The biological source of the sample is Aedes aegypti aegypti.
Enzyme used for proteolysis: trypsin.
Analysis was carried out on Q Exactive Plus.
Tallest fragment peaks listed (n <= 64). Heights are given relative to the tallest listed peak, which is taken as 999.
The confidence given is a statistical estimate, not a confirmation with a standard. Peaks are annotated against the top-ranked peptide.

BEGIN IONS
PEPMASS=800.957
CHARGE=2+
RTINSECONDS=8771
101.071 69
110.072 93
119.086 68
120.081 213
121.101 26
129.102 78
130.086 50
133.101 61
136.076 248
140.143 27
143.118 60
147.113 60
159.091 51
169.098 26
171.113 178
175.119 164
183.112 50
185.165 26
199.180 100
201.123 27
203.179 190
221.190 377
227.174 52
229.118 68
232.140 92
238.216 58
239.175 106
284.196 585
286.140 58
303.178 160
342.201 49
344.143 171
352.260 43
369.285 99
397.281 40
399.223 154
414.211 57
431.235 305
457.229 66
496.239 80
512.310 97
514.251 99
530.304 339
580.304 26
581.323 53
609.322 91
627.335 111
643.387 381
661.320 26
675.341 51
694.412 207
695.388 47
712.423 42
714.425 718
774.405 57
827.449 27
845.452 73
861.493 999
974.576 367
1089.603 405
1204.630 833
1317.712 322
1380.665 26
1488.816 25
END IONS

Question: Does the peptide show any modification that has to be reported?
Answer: No, there is none to report.

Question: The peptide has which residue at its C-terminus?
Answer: R (arginine).

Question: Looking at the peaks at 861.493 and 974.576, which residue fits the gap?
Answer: It works out to 113.083, which fits leucine or isoleucine (L/I) (residue mass 113.084).

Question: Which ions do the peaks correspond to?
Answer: 175.119 [y1+]; 232.140 [y2+]; 303.178 [y3+]; 431.235 [y4+]; 530.304 [y5+]; 643.387 [y6+]; 714.425 [y7+]; 861.493 [y8+]; 974.576 [y9+]; 1089.603 [y10+]; 1204.630 [y11+]; 1317.712 [y12+]; 171.113 [b2+]; 284.196 [b3+]; 397.281 [b4+]; 512.310 [b5+]; 627.335 [b6+]; 414.211 [y4-NH3+]; 609.322 [b6-H2O+]; 143.118 [a2+]; 369.285 [a4+]; 199.180 [int(LL-CO)]; 201.123 [int(LD-CO)]; 227.174 [int(LL)]; 229.118 [int(LD)]; 342.201 [int(LLD)]; 344.143 [int(LDD)]; 399.223 [int(GLLD)]; 457.229 [int(LLDD)]; 101.071 [imm(Q)]; 120.081 [imm(F)]

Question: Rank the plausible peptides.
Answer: LGLLDDLFALVQAGR (prob. 99%)